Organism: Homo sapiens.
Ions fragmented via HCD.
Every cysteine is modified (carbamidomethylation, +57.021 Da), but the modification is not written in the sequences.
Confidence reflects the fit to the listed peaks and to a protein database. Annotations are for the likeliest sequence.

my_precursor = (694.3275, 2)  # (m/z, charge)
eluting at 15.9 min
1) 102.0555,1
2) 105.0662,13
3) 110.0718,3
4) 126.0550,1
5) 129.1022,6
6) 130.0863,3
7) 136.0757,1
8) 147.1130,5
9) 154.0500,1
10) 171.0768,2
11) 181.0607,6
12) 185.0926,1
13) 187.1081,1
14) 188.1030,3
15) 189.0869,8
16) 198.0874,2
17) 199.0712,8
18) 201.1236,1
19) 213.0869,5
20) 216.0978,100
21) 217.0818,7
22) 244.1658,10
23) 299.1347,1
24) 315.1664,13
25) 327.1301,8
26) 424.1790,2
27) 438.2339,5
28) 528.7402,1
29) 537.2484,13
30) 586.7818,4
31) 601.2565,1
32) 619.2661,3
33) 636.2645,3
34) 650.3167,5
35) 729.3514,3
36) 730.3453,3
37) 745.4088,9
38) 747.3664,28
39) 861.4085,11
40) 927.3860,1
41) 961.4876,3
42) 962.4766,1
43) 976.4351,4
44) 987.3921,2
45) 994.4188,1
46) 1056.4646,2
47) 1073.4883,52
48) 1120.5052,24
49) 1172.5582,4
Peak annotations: 129.1022 -> y1-H2O | 130.0863 -> y1-NH3 | 136.0757 -> imm Y | 147.1130 -> y1 | 185.0926 -> int PD-CO | 188.1030 -> a2 | 198.0874 -> b2-H2O | 199.0712 -> b2-NH3 | 213.0869 -> int PD | 216.0978 -> b2 | 315.1664 -> b3 | 327.1301 -> int PDN | 424.1790 -> int PDNP | 438.2339 -> y3 | 528.7402 -> y9-NH3++ | 537.2484 -> y9++ | 586.7818 -> y10++ | 636.2645 -> int PDNPPD | 650.3167 -> y5 | 729.3514 -> y6-H2O | 730.3453 -> y6-NH3 | 747.3664 -> y6 | 861.4085 -> y7 | 976.4351 -> y8 | 1056.4646 -> y9-NH3 | 1073.4883 -> y9 | 1172.5582 -> y10
Ranked matches: {"SQVPDNPPDYQK": "99%"}
Formula: C60H90N16O22
Calculated mass: 1386.6416 Da
Intensity explained: 75%
Taxon: Homo sapiens
Neutral mass: 1386.640 Da
Order not fixed by the main ion series: S1-Q2, P8-D9, Y10-Q11